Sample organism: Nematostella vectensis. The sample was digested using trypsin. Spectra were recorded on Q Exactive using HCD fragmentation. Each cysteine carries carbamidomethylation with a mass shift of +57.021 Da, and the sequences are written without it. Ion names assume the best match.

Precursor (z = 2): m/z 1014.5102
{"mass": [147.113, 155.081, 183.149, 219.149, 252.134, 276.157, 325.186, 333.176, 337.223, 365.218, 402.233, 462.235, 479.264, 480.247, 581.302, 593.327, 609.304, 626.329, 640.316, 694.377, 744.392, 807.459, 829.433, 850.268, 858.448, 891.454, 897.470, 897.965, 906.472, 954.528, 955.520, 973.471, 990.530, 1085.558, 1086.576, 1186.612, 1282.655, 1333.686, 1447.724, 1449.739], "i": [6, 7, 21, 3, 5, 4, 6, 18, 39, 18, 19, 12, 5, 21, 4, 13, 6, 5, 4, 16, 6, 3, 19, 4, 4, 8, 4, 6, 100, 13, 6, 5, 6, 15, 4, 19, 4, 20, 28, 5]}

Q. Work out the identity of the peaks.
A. {"y1": 147.11, "internal-PG": 155.08, "internal-PGP": 252.13, "y2": 276.16, "internal-PIN": 325.19, "y3": 333.18, "internal-PGPI": 365.22, "y4-H2O": 462.24, "internal-PGPIN": 479.26, "y4": 480.25, "y5": 593.33, "internal-PGPINF": 626.33, "y6": 694.38, "y7": 807.46, "y14++": 829.43, "y16-H2O++": 897.47, "y16-NH3++": 897.97, "y16++": 906.47, "y8": 954.53, "y9": 1085.56, "y10": 1186.61, "y11": 1333.69, "y12": 1447.72}

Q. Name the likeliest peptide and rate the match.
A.
* ESPGPINFTMFLTLFGEK - 99%

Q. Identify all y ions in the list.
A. y1, y2, y3, y4, y5, y6, y7, y8, y9, y10, y11, y12, y14 and y16.